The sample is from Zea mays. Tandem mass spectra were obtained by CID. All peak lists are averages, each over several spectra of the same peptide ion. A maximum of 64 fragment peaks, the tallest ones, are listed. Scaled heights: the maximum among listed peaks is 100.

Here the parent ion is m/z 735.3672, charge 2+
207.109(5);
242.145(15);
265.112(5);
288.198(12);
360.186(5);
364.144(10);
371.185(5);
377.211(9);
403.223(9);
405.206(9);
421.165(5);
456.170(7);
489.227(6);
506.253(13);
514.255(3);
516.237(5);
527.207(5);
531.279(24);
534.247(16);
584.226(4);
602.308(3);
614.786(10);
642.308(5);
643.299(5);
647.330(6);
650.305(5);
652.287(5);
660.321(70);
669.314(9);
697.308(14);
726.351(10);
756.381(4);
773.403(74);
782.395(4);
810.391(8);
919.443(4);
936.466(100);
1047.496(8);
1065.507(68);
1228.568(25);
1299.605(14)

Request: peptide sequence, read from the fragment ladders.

Precursor at m/z 735.3672 and 2+, hence neutral mass 1468.720 Da.

y-ion series, C-terminus onward, starting at 19.018 (water plus a proton):
y2 288.198: +269.180 = a gap that could be L/I + R
y3 403.223: +115.025 = D
y4 531.279: +128.056 = Q
y5 660.321: +129.042 = E
y6 773.403: +113.082 = L/I
y7 936.466: +163.063 = Y
y8 1065.507: +129.041 = E
y9 1228.568: +163.061 = Y
y10 1299.605: +71.037 = A
From the end of the y ladder to the whole peptide (MH+): 170.12 = a gap that could be A + V, or G + L/I

For the b series, read from the N-terminus and start from a proton (1.007):
b(n) 242.145: +241.138 = a gap that could be L/I + Q
b(n) 405.206: +163.061 = Y
b(n) 534.247: +129.041 = E
b(n) 697.308: +163.061 = Y
b(n) 810.391: +113.083 = L/I

Putting the steps together: {170.12}AYEYLEQD{269.180}. This is not a full sequence. L is written for L/I.

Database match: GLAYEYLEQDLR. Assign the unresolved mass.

- GL: calculated 170.106, observed 170.12
- LR: calculated 269.185, observed 269.180
Its calculated mass is 1468.720 Da, and the precursor gives 1468.720.

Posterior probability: 99%
Fragment matches: 242.145 b3; 288.198 y2; 364.144 internal AYE; 371.185 internal LEQ; 377.211 a4; 403.223 y3; 405.206 b4; 456.170 internal YEY; 506.253 a5; 514.255 y4-NH3; 516.237 b5-H2O; 527.207 internal AYEY; 531.279 y4; 534.247 b5; 614.786 y9(2+); 642.308 y5-H2O; 643.299 y5-NH3; 650.305 y10(2+); 660.321 y5; 669.314 a6; 697.308 b6; 726.351 precursor-H2O(2+); 756.381 y6-NH3; 773.403 y6; 782.395 a7; 810.391 b7; 919.443 y7-NH3; 936.466 y7; 1047.496 y8-H2O; 1065.507 y8; 1228.568 y9; 1299.605 y10